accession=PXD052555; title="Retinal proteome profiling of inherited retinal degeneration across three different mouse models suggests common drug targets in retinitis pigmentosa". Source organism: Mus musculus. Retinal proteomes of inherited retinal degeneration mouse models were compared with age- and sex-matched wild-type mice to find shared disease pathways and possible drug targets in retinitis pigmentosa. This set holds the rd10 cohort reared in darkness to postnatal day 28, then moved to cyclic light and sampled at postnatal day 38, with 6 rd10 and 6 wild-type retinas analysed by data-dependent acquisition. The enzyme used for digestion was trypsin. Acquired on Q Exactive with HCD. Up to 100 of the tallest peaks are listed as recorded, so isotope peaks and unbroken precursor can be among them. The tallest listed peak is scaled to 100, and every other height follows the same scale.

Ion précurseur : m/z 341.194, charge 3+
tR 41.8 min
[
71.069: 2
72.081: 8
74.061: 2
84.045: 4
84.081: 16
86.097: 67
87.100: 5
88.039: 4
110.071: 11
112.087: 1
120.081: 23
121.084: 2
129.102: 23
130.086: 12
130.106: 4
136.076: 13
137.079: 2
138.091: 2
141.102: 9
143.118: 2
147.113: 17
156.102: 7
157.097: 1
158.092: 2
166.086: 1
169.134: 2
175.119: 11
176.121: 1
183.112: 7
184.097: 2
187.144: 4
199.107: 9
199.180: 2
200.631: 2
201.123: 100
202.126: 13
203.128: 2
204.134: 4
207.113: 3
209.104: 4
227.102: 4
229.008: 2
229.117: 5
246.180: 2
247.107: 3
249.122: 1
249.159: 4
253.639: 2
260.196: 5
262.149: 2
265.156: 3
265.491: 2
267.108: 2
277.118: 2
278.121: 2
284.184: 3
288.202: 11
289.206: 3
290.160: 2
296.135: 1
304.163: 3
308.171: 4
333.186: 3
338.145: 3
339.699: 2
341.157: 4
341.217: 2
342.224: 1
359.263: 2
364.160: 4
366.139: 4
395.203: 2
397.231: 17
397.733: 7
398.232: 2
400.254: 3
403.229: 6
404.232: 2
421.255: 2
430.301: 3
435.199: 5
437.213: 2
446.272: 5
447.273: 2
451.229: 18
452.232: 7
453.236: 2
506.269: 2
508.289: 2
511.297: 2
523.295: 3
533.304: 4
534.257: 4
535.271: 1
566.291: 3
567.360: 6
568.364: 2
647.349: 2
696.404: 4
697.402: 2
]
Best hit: DLPEHAVLK
How sure: 99%
Formula: C46H76N12O14
From protein: Heterogeneous nuclear ribonucleoprotein U (Hnrnpu, Q8VEK3)
Protein positions: 603-611
Species: Mus musculus
Neutral mass: 1020.560 Da
Residues whose order the peaks leave open: D1-L2
Peak labels:
- immonium V, 72.081
- y1^2, 74.061
- immonium E-H2O, 84.045
- immonium K-NH3, 84.081
- immonium L/I, 86.097
- immonium L/I iso1, 87.100
- a1, 88.039
- immonium H, 110.071
- y1-H2O, 129.102
- y1-NH3, 130.086
- y1-H2O iso1, 130.106
- y1, 147.113
- internal-PE-CO, 199.107
- a2, 201.123
- a2 iso1, 202.126
- a2 iso2, 203.128
- internal-HA, 209.104
- internal-PE, 227.102
- b2, 229.117
- y2, 260.196
- y7^3, 265.156
- y7^3 iso1, 265.491
- internal-EH, 267.108
- y5^2, 284.184
- internal-HAV, 308.171
- internal-EHA, 338.145
- y3, 359.263
- internal-PEH, 364.160
- y7^2, 397.231
- y7^2 iso1, 397.733
- y7^2 iso2, 398.232
- internal-HAVL, 421.255
- y4, 430.301
- internal-PEHA, 435.199
- internal-EHAV, 437.213
- y5, 567.360
- y5 iso1, 568.364
- internal-PEHAVL, 647.349
- y6, 696.404
- y6 iso1, 697.402